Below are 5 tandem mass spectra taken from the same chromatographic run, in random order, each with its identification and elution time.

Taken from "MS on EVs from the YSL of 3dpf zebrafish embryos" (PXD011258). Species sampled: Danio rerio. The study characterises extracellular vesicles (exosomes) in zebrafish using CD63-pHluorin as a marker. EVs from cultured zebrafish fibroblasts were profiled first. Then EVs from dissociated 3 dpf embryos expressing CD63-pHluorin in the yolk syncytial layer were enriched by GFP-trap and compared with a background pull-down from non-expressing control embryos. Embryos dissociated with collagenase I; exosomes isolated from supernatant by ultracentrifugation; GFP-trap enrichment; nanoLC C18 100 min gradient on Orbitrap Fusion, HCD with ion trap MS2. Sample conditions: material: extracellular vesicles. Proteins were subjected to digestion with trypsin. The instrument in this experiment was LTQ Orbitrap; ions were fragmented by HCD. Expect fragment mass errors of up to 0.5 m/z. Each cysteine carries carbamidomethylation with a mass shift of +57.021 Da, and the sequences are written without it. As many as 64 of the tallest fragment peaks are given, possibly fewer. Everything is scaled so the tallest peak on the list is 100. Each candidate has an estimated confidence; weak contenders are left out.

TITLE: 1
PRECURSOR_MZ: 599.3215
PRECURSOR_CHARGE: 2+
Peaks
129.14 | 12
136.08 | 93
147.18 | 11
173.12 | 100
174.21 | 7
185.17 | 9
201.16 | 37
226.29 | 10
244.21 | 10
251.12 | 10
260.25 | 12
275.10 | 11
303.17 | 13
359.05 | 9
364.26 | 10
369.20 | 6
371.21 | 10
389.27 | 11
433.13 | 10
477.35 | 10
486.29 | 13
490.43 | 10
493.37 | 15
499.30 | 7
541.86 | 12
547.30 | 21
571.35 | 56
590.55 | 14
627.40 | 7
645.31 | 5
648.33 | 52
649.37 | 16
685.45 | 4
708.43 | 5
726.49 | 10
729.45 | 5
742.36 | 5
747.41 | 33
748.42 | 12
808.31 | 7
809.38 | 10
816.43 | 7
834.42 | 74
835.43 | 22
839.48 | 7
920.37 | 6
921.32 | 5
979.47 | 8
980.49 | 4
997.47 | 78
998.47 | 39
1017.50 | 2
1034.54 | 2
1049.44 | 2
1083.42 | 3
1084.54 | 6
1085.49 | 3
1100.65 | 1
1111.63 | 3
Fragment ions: 147.18: y1, 260.25: y2, 389.27: y3, 547.30: y5, 648.33: y6, 747.41: y7, 834.42: y8, 997.47: y9, 499.30: y9++, 201.16: b2, 364.26: b3, 708.43: b7, 809.38: b8, 129.14: y1-H2O, 371.21: y3-H2O, 729.45: y7-H2O, 816.43: y8-H2O, 979.47: y9-H2O, 433.13: b4-H2O, 920.37: b9-H2O, 173.12: a2, 490.43: y4 or y9-H2O++, 590.55: prec-H2O++, 136.08: immonium Y, 649.37: y6 13C, 748.42: y7 13C, 835.43: y8 13C, 921.32: b9-H2O 13C, 998.47: y9 13C
Potential peptides:
1) SLYSVTGTEIK, probability 99%
Recorded at 59.7 min

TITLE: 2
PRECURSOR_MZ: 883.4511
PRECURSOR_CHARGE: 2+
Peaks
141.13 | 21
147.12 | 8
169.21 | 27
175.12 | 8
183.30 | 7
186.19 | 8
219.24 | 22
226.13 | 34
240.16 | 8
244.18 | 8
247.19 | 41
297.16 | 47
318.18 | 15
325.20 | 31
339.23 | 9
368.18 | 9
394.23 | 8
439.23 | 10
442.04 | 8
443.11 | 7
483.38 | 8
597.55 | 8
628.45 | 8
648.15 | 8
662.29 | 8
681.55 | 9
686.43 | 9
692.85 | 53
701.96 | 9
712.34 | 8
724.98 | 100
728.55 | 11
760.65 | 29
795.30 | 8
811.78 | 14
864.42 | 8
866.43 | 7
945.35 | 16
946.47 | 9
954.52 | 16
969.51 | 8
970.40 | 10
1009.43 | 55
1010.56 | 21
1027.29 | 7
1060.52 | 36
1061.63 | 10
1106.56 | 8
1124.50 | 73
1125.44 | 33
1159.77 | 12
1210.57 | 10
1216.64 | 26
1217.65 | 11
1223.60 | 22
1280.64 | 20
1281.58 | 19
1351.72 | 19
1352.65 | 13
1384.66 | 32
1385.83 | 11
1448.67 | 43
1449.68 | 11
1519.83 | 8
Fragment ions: 175.12: y1, 712.34: y5, 1009.43: y8, 1124.50: y9, 1223.60: y10, 1280.64: y11, 1351.72: y12, 1448.67: y13, 724.98: y13++, 1519.83: y14, 760.65: y14++, 247.19: b2, 318.18: b3, 1106.56: y9-H2O, 219.24: a2, 1010.56: y8 13C, 1125.44: y9 13C, 1281.58: y11 13C, 1352.65: y12 13C, 1449.68: y13 13C
Potential peptides:
1) VFAPAGVS(fo)PTVM(ox)NLYR, probability 90%
Recorded at 90.6 min

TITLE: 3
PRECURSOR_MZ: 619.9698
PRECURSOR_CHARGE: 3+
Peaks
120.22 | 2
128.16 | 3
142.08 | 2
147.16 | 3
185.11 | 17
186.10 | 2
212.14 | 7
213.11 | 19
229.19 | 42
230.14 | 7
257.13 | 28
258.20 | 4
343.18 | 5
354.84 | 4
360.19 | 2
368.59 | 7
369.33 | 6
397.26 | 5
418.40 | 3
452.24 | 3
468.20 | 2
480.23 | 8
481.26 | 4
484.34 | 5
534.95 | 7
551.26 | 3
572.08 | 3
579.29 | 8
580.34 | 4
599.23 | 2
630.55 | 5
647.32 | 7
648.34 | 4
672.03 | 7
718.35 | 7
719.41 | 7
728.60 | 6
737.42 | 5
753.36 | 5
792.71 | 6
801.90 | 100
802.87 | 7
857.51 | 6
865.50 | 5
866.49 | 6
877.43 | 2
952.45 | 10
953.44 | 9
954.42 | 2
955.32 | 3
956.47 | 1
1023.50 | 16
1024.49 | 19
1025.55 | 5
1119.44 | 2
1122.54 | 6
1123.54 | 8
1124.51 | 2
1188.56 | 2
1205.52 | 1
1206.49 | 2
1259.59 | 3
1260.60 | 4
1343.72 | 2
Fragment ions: 147.16: y1, 397.26: y3, 484.34: y4, 647.32: y5, 718.35: y6, 865.50: y7, 952.45: y8, 1023.50: y9, 1122.54: y10, 1259.59: y11, 630.55: y11++, 801.90: y14++, 128.16: b1, 257.13: b2, 468.20: b4, 599.23: b5, 368.59: b6++, 1123.54: b10-NH3, 229.19: a2, 1124.51: b10-NH3 13C
Potential peptides:
1) (+26)-TEPNMHVASFAYSHIK, probability 85%
Recorded at 69.9 min

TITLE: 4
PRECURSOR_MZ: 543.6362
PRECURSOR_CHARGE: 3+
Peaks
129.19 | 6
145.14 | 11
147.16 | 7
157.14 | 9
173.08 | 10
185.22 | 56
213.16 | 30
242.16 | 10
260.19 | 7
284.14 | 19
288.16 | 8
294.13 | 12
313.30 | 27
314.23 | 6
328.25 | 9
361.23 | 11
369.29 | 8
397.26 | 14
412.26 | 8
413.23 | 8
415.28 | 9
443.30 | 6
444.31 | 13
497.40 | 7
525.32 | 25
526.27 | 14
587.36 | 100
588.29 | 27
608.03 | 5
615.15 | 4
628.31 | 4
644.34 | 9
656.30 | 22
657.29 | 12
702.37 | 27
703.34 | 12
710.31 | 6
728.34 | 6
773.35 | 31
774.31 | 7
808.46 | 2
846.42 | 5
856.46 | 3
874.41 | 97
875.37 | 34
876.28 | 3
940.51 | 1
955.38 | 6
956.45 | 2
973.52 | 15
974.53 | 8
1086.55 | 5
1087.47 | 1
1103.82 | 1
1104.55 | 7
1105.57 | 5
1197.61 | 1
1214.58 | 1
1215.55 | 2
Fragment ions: 147.16: y1, 260.19: y2, 361.23: y3, 587.36: y5, 294.13: y5++, 702.37: y6, 773.35: y7, 874.41: y8, 973.52: y9, 1104.55: y10, 213.16: b2, 284.14: b3, 397.26: b4, 525.32: b5, 656.30: b6, 856.46: b8, 242.16: y2-H2O, 1086.55: y10-H2O, 1215.55: y11-NH3, 185.22: a2, 497.40: a5, 369.29: a4 or b7-H2O++, 588.29: y5 13C, 657.29: b6 13C, 703.34: y6 13C, 774.31: y7 13C, 875.37: y8 13C, 974.53: y9 13C, 1087.47: y10-H2O 13C, 1105.57: y10 13C
Potential peptides:
1) VIALQMVTADPETIK, probability 99%
Recorded at 93.6 min

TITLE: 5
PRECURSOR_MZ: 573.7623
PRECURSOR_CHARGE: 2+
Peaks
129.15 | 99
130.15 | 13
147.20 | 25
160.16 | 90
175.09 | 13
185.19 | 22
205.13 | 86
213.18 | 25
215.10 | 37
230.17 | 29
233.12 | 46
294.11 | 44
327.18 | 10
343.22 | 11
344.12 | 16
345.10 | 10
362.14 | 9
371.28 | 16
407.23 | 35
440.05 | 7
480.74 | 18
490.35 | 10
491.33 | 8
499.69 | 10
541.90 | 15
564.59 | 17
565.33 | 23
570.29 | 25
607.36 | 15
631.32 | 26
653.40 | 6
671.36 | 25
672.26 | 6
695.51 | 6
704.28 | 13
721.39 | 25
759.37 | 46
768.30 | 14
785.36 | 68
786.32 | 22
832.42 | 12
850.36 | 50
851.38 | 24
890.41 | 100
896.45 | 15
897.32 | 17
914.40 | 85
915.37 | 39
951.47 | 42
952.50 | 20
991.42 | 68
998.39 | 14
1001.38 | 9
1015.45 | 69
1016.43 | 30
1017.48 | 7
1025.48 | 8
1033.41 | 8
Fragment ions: 147.20: y1, 294.11: y2, 407.23: y3, 570.29: y4, 671.36: y5, 785.36: y6, 914.40: y7, 1015.45: y8, 233.12: b2, 362.14: b3, 129.15: y1-H2O, 653.40: y5-H2O, 896.45: y7-H2O, 215.10: b2-H2O, 344.12: b3-H2O, 205.13: a2, 672.26: y5 13C, 786.32: y6 13C, 915.37: y7 13C, 1016.43: y8 13C
Potential peptides:
1) MTENTYLM(ox)K, probability 99%
Recorded at 32.7 min